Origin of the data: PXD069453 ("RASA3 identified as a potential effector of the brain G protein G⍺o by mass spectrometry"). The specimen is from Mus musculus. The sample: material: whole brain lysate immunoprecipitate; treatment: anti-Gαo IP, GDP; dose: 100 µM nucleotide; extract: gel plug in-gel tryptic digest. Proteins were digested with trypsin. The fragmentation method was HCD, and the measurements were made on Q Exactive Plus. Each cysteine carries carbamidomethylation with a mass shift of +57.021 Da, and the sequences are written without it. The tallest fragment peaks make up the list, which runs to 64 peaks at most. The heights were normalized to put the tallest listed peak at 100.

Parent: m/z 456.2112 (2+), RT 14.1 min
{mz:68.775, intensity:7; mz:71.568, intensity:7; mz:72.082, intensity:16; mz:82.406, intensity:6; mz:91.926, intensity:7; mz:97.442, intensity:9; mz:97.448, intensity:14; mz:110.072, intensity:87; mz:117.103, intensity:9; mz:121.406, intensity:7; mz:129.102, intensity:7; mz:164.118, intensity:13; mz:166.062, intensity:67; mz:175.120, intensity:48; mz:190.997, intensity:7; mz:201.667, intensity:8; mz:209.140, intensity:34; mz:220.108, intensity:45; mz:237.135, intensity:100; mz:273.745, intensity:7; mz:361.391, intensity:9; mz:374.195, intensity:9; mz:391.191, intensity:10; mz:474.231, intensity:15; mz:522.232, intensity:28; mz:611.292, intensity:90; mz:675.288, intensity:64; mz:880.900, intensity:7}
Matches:
1. VHHM[+15.9949]SER (0.95)
PTMs: oxidation on M4; Chemical formula: C36H58N14O12S; Calculated mass: 910.4079 Da; Explained intensity: 64%; Bonds covered: 4 of 6; From protein: BTB/POZ domain-containing protein KCTD6 (Kctd6, Q8BNL5); Protein positions: 210-216; Measured neutral mass: 910.408 Da
What each peak is:
| m/z | ion |
|---|---|
| 175.120 | y1 +R |
| 391.191 | y3 +SE |
| 675.288 | y5 +HM[+15.9949] |
| 237.135 | b2 +VH |
| 374.195 | b3 +H |
| 474.231 | y4-CH4SO |
| 611.292 | y5-CH4SO |
| 209.140 | a2 |
| 72.082 | immonium V |
| 110.072 | immonium H |